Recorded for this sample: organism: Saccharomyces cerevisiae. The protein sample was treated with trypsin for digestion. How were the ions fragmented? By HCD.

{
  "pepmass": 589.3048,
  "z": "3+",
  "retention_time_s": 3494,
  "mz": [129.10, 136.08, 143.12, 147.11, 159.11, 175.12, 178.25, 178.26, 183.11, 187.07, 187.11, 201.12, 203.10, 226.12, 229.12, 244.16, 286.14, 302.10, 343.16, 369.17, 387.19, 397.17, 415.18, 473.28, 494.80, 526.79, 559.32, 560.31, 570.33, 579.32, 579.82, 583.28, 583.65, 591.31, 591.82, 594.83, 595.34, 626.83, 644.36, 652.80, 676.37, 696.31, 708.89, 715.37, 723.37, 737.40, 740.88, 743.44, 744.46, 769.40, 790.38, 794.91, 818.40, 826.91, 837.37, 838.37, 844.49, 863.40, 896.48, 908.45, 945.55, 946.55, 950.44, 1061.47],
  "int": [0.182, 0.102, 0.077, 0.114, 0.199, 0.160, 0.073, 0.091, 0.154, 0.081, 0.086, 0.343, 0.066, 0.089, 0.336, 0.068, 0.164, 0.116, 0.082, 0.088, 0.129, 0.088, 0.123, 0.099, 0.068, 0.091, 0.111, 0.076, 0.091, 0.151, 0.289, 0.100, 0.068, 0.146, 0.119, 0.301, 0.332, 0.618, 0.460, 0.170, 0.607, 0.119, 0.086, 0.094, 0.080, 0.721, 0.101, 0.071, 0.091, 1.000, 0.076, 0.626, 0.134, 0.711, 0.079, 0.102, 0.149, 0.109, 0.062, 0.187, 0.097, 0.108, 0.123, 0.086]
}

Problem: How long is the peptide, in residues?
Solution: The peptide is 15 residues long.

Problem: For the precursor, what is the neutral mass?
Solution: (m/z − 1.00728) × 3 = 1764.893 Da.

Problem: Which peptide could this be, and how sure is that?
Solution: LN(deam)GEVAERPQHLVM(ox)R (prob. 99%)

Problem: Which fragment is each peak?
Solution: 175.12 is y1, 187.07 is int. GE, 201.12 is a2, 226.12 is int. PQ, 229.12 is b2, 286.14 is b3, 302.10 is int. N(deam)GE, 397.17 is b4-H2O, 415.18 is b4, 494.80 is y8-CH4SO++, 526.79 is y8++, 591.31 is y9++, 594.83 is y10-CH4SO++, 595.34 is y10-CH4SO++ M+1, 626.83 is y10++, 644.36 is y11-CH4SO++, 676.37 is y11++, 696.31 is b7-H2O, 708.89 is y12-CH4SO++, 737.40 is y13-CH4SO++, 740.88 is y12++, 769.40 is y13++, 794.91 is y14-CH4SO++, 818.40 is y14-NH3++, 826.91 is y14++, 896.48 is y7

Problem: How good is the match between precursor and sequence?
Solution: Expected m/z 589.3053; deviation -0.9 ppm.